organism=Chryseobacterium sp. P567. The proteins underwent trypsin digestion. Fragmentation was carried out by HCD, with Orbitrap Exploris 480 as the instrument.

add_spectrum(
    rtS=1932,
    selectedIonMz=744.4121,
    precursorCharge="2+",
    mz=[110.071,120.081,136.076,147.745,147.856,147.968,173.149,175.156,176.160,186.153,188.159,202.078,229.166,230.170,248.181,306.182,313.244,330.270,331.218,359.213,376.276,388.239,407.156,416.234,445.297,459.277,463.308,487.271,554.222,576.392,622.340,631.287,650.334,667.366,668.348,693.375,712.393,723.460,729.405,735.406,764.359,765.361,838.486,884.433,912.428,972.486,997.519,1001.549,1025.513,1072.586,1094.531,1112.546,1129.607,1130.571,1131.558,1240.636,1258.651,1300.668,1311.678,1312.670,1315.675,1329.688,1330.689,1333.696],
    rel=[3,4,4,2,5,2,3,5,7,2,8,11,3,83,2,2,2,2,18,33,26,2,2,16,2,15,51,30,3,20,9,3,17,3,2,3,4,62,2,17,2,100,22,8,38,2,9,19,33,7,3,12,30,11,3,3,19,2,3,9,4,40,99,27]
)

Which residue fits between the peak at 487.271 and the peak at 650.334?
Difference 163.063, in line with tyrosine (Y) (residue mass 163.063).

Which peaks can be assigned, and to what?
376.276 [y1 +K[+229.1629]] | 463.308 [y2 +S] | 576.392 [y3 +I] | 723.460 [y4 +F] | 838.486 [y5 +D] | 1001.549 [y6 +Y] | 1072.586 [y7 +A] | 1129.607 [y8 +G] | 359.213 [b1 +[+229.1629]-E] | 416.234 [b2 +G] | 487.271 [b3 +A] | 650.334 [b4 +Y] | 765.361 [b5 +D] | 912.428 [b6 +F] | 1025.513 [b7 +I] | 1112.546 [b8 +S] | 445.297 [y2-H2O] | 1094.531 [b8-H2O] | 331.218 [a1] | 388.239 [a2] | 459.277 [a3] | 622.340 [a4] | 884.433 [a6] | 997.519 [a7] | 735.406 [parent-H2O++] | 407.156 [internal-GAYD] | 120.081 [immonium F] | 136.076 [immonium Y] | 230.170 [whole tag]

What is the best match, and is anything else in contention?
1) [+229.1629]-EGAYDFISK[+229.1629] (confident)